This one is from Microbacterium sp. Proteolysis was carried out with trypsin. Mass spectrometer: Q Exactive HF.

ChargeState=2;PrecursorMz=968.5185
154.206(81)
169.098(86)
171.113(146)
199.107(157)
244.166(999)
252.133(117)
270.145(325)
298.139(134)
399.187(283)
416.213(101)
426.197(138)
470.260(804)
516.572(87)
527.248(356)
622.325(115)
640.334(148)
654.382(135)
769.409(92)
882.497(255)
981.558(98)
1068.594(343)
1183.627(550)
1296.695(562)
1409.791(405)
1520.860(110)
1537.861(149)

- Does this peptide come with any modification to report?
  No, nothing to report.

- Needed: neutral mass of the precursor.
  Computed: 1935.022 Da. Method: (m/z − 1.00728) × 2.

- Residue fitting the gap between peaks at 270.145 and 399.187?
  That is a gap of 129.042, so it matches glutamate (E) (residue mass 129.043).

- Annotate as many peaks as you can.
  244.166 y2 | 470.260 y4 | 654.382 y6 | 769.409 y7 | 882.497 y8 | 981.558 y9 | 1068.594 y10 | 1183.627 y11 | 1296.695 y12 | 1409.791 y13 | 1537.861 y14 | 199.107 b2 | 270.145 b3 | 399.187 b4 | 527.248 b5 | 640.334 b6 | 252.133 b3-H2O | 622.325 b6-H2O | 171.113 a2 | 169.098 PA internal | 298.139 PAE internal | 426.197 PAEQ internal

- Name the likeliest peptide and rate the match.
  TPAEQLLDSVLDALPEPK (high)

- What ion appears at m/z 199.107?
  At m/z 199.107 the ion is b2, which denotes the first 2 residues (TP), charge 1+.

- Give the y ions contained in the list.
  y2, y4, y6, y7, y8, y9, y10, y11, y12, y13 and y14.